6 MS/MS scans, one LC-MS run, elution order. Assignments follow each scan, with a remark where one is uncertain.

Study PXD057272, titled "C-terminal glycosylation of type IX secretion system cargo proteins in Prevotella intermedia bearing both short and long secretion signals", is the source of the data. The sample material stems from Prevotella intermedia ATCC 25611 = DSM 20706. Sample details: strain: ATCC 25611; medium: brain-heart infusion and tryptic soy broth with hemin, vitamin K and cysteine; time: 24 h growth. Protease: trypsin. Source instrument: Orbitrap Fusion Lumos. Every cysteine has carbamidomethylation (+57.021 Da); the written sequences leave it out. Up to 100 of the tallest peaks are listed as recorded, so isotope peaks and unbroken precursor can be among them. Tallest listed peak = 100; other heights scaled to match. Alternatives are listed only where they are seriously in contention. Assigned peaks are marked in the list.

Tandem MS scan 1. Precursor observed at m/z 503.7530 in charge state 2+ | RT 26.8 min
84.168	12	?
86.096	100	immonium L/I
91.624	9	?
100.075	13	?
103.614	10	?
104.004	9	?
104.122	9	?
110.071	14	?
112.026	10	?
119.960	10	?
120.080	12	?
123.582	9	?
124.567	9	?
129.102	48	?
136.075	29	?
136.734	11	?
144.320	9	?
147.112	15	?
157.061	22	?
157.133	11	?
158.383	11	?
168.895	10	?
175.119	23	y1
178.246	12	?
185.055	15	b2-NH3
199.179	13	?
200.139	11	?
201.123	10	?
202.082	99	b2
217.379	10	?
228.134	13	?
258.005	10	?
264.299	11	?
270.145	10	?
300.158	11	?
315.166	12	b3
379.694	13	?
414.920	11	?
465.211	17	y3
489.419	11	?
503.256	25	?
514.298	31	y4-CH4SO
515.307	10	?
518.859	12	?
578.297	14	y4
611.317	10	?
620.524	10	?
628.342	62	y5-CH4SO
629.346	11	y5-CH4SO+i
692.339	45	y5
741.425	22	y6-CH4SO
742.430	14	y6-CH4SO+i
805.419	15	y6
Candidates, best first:
1) SNINLE(me)M(ox)R	0.90
Bonds covered: 5 of 7
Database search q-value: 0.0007
Residues whose order the peaks leave open: S1-N2, E6-M7

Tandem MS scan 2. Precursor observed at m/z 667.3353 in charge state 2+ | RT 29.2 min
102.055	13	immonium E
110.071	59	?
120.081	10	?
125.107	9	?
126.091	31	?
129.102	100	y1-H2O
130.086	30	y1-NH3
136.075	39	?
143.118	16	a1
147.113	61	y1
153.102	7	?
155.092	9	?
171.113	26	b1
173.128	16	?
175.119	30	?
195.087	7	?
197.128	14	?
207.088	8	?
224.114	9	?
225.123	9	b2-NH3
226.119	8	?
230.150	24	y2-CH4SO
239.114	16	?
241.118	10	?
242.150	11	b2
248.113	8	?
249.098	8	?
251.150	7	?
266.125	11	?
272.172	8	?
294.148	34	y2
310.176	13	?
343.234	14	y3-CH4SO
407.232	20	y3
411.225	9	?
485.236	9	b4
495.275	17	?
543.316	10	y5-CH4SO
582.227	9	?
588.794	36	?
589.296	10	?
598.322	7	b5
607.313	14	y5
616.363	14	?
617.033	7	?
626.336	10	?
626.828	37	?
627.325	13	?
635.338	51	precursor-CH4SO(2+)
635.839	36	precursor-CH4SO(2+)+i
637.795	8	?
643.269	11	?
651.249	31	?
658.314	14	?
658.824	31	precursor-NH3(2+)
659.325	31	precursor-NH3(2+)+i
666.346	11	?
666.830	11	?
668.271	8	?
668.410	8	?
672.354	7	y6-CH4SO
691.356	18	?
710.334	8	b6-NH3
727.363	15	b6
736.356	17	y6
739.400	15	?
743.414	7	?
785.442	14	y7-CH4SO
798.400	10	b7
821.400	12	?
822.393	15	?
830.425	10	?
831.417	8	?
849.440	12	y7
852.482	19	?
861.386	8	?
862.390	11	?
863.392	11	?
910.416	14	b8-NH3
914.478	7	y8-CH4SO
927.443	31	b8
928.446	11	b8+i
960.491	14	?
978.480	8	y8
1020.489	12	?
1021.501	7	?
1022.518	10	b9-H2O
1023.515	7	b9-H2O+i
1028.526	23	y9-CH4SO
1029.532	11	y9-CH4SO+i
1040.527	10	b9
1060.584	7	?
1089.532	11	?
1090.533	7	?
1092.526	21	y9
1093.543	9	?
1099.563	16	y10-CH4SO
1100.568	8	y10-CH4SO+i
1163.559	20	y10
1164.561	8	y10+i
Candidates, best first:
1) (ac)-KANELEAEIM(ox)K	0.90
Bonds covered: 10 of 10
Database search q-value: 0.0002
Residues whose order the peaks leave open: none

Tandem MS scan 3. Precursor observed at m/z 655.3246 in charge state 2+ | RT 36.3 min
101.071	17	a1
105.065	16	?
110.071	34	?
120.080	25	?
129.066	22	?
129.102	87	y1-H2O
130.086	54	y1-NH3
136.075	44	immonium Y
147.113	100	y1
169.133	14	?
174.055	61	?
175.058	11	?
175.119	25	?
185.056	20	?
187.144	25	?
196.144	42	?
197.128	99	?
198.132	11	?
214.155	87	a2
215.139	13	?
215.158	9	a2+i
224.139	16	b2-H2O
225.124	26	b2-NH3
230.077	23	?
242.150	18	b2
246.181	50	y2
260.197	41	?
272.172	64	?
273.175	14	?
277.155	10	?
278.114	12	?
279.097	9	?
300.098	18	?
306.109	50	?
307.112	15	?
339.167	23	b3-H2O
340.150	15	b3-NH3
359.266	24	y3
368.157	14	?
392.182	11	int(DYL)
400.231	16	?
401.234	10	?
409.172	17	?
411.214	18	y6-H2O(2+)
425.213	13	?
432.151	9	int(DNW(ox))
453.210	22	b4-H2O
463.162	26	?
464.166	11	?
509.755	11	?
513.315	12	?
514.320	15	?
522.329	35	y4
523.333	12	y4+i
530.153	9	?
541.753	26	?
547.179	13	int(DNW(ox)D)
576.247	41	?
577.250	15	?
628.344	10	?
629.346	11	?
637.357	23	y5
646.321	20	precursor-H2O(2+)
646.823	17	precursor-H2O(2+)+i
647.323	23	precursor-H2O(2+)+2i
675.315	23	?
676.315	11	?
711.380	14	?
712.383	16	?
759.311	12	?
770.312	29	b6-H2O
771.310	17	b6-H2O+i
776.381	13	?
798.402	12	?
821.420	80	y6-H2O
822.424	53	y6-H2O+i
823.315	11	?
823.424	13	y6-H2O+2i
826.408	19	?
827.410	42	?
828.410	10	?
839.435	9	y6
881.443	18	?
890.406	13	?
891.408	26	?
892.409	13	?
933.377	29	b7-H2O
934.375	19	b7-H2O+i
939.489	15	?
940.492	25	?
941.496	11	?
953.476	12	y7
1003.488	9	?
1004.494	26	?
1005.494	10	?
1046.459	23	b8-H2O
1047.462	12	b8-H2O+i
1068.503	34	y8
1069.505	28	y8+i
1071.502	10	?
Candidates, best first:
1) QIDNW(ox)DYLVK	0.90
Bonds covered: 8 of 9
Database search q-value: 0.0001
Residues whose order the peaks leave open: Q1-I2

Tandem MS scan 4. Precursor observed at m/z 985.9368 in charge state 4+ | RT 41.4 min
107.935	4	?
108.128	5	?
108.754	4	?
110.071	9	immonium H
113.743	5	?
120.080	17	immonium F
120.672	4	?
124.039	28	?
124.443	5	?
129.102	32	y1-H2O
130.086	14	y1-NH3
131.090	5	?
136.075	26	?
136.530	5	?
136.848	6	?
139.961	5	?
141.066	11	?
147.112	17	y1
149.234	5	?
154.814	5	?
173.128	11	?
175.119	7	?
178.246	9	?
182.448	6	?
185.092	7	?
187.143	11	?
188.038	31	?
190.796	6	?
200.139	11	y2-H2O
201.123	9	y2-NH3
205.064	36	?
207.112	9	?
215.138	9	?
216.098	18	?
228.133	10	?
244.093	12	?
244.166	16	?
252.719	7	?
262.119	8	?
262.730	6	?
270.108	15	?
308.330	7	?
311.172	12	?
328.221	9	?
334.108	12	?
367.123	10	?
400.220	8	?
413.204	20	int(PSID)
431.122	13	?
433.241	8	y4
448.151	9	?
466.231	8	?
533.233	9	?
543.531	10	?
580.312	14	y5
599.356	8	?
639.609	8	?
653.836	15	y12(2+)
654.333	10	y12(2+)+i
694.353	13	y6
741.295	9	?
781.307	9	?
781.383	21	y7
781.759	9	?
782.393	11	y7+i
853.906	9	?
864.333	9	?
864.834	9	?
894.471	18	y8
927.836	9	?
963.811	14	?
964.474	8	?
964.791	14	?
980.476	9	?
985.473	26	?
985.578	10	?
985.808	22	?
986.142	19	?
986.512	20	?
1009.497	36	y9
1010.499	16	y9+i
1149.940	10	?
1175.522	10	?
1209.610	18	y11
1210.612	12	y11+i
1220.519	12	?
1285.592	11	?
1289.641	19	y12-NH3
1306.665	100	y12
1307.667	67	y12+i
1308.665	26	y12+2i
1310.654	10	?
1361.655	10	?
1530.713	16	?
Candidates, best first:
1) GMENLN(deam)TSEVTNMSHMFNHCDALPSIDLSNFNTAK	0.25
2) GMEN(deam)LNTSEVTNMSHMFNHCDALPSIDLSNFNTAK	0.20
3) GMENLNTSEVTN(deam)MSHMFNHCDALPSIDLSNFNTAK	0.20
4) GMENLNTSEVTNMSHMFN(deam)HCDALPSIDLSNFNTAK	0.20
5) something unlisted	0.15

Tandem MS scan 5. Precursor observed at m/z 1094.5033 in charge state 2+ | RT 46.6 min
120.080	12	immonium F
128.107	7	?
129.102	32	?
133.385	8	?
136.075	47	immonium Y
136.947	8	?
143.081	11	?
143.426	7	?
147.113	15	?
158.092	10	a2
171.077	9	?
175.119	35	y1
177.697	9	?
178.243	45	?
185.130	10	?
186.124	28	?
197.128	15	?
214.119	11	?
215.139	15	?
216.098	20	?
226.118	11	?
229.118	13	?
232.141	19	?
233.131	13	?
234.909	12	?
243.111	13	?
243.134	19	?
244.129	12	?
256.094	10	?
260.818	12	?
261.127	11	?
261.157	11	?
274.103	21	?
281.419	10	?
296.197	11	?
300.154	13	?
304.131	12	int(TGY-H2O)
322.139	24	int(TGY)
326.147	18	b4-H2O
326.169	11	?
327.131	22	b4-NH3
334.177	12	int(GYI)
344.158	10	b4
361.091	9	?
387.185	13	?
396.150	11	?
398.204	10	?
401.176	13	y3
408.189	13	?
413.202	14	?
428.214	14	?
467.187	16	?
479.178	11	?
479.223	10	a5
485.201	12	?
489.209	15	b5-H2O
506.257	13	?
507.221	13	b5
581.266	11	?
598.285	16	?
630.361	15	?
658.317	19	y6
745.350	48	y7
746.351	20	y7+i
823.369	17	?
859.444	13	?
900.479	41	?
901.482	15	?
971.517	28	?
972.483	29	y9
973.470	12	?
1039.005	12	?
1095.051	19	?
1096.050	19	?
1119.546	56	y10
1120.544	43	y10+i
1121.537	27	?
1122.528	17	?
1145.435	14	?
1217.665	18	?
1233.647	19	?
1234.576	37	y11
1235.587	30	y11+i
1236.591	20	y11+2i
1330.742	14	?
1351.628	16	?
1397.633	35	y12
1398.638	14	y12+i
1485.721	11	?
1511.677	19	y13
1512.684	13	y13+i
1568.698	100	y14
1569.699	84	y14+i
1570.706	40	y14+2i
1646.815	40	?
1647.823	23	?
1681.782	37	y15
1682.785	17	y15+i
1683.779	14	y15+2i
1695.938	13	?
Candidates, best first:
1) ANTGYIGNYDFNISGSIED(-h2o)R	0.50
2) ANTGYIGNYDFNISGSIE(-h2o)DR	0.35
3) something unlisted	0.15

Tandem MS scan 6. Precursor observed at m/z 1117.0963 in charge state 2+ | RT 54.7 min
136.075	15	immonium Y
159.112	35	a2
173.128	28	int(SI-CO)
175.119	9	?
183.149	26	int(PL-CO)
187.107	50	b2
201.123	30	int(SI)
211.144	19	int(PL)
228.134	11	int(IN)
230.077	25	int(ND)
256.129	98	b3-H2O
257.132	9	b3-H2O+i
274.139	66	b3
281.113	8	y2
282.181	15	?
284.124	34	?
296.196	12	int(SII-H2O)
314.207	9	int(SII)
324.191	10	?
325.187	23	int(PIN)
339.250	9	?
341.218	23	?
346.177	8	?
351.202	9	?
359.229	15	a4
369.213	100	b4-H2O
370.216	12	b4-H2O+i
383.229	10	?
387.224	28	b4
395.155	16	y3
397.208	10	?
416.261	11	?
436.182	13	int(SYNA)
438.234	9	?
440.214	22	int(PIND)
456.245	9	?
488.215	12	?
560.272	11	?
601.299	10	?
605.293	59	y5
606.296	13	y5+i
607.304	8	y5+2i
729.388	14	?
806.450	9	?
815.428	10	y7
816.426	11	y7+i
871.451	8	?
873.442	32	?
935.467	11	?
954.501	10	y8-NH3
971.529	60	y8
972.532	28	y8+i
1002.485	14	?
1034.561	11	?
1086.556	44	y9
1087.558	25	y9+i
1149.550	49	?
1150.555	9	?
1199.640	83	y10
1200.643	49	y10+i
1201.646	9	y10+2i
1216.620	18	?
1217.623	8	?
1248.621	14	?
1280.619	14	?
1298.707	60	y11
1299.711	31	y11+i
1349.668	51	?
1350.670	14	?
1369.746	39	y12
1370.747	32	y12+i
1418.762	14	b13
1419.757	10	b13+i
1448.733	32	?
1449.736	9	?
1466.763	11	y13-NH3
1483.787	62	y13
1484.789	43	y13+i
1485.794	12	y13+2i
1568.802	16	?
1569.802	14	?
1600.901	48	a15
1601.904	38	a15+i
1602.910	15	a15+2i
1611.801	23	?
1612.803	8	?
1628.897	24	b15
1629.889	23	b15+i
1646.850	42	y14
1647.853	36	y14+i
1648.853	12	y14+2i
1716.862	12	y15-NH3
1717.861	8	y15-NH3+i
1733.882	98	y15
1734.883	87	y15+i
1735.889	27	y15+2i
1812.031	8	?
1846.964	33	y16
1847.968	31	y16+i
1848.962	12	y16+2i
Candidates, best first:
1) SVSIISYNAVIDRPLPINDF	0.99
Bonds covered: 15 of 19
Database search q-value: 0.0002
Residues whose order the peaks leave open: S1-V2, P14-L15, P16-I17, D19-F20